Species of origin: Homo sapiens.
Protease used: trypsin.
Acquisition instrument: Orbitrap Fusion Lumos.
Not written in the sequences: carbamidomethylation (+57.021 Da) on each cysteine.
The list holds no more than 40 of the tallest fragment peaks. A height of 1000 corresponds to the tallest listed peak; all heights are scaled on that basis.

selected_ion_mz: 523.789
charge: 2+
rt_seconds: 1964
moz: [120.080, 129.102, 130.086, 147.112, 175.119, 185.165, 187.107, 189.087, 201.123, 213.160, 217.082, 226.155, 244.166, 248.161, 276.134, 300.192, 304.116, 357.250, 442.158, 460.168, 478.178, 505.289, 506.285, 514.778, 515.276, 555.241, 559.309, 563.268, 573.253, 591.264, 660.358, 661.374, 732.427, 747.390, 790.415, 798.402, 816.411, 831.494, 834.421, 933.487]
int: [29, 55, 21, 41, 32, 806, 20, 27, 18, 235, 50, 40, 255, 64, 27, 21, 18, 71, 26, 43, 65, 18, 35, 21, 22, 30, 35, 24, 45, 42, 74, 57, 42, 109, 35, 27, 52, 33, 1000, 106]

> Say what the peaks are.
129.102 [y1-18]; 130.086 [y1-17]; 147.112 [y1]; 185.165 [a2]; 187.107 [int VS]; 189.087 [int ST]; 213.160 [b2]; 226.155 [y2-18]; 244.166 [y2]; 300.192 [b3]; 304.116 [int TSD]; 357.250 [y3]; 515.276 [parent-17^2+]; 559.309 [y5]; 660.358 [y6]; 747.390 [y7]; 816.411 [y8-18]; 834.421 [y8]; 933.487 [y9]

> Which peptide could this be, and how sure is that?
LVSSTSDLPK
How sure: secure

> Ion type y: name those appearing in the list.
y1, y2, y3, y5, y6, y7, y8 and y9.